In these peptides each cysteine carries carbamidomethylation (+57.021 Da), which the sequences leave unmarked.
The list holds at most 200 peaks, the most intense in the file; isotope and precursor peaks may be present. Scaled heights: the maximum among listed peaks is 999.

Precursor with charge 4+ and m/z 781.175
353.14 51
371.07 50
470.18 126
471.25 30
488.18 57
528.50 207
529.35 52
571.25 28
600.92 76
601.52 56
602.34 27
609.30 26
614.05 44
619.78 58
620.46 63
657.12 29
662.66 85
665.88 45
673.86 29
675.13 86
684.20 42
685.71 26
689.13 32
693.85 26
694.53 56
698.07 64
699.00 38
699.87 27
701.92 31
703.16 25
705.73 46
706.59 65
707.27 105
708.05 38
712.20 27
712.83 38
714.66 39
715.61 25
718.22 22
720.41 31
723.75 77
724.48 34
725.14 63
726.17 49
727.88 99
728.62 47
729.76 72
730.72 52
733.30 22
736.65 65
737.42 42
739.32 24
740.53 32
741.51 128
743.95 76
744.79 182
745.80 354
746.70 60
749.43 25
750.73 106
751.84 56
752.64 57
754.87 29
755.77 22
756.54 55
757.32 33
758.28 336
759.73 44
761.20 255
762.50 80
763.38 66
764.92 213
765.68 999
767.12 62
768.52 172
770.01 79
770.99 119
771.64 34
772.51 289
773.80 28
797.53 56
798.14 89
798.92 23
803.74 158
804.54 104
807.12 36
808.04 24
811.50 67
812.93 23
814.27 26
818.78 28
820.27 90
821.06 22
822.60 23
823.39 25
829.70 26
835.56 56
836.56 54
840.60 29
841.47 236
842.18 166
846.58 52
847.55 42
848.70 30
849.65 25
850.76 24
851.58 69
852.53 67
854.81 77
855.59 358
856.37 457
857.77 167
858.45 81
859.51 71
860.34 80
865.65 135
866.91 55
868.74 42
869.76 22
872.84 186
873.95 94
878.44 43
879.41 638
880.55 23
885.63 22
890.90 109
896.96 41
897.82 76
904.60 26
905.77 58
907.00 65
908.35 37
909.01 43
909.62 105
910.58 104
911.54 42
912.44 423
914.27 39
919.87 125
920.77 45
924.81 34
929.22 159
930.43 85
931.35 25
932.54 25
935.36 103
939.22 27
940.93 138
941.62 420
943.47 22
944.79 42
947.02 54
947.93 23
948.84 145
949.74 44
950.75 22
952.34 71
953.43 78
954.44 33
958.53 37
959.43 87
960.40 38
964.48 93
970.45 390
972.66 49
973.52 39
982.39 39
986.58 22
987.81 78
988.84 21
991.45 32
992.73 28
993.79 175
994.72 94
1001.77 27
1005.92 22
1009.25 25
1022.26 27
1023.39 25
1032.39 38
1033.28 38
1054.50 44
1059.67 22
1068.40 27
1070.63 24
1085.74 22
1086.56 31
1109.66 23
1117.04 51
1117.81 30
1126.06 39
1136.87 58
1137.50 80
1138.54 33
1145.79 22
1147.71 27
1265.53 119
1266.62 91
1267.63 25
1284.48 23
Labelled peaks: 528.50 [y5], 744.79 [y7 +SE], 872.84 [y8 +K], 750.73 [y14++], 855.59 [y16++ +PL], 929.22 [y17++ +M[+15.9949]], 714.66 [b7], 707.27 [b13++], 529.35 [y5 isotope], 873.95 [y8 isotope]
Rank 1: [+42.0106]-TASSVLLHTGQKM[+15.9949]PLIGLGTWKSEPGQVK (98%)
Modified residues: acetylation on the N-terminus and oxidation on M13; Molecular formula: C139H229N37O42S; Matched intensity: 9%; Bonds covered: 7 of 28; Precursor neutral mass: 3120.671 Da

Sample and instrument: Organism: Mus musculus. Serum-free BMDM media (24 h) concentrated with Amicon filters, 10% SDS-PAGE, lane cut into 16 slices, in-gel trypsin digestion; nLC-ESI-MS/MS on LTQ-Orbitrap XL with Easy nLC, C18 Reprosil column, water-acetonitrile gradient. Sample details: run type: fraction series; material: bone marrow-derived macrophage conditioned medium; medium: serum-free medium; time: 24 hours culture; extract: SDS-PAGE gel slices, in-gel trypsin digest. enzyme=trypsin. Fragment tolerance: 0.5 m/z.